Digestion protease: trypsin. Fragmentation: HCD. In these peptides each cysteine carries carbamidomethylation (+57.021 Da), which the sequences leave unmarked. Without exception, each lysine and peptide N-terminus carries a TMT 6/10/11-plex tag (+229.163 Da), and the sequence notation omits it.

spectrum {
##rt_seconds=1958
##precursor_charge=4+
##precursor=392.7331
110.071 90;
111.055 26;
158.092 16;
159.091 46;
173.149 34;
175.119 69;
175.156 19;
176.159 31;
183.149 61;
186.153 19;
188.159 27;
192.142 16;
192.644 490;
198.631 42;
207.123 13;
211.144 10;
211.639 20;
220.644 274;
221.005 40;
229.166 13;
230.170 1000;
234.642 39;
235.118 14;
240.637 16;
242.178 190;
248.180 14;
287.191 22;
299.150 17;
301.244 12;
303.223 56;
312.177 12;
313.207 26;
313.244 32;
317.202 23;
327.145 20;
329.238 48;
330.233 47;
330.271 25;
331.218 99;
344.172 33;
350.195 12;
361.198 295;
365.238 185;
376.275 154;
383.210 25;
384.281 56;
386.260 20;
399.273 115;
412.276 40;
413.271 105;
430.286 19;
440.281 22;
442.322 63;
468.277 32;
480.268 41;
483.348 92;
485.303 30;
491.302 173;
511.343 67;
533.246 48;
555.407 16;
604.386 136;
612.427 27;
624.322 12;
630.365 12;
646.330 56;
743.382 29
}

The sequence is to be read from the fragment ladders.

Converting the precursor at m/z 392.7331 (4+) to neutral mass gives 1566.903 Da.

y ladder as read from the C-terminus, with water plus a proton (19.018) as the base:
y1 175.119: +156.101 = R
y2 361.198: +186.079 = W
y4 533.246: +172.048 = possibly D + G
y5 646.330: +113.084 = L/I
y6 743.382: +97.052 = P
Spacing between the final y ion and MH+: 824.53 = a gap, left open

b ladder (N-terminus first), start = proton (1.007):
b1 331.218: +330.211 = T with the terminal +229.16
b2 468.277: +137.059 = H

Given the precursor mass, the b ion at 468.277 and the y ion at 743.382 break bonds that are 357.26 apart: K(+229.16)

The steps fix THKPL[172.048]WR, where a mass stands for residues that they leave open. L is written for L/I.

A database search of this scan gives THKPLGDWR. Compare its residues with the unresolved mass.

172.048: GD, 172.048 by calculation
Total: 1566.904 Da calculated, 1566.903 Da from the precursor.

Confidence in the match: 99%
Annotation:
110.071  immonium H
158.092  y1-NH3
159.091  immonium W
175.119  y1
230.170  intact tag
234.642  b2(2+)
303.223  a1
331.218  b1
344.172  y2-NH3
361.198  y2
413.271  b3(2+)
440.281  a2
468.277  b2
533.246  y4
646.330  y5
743.382  y6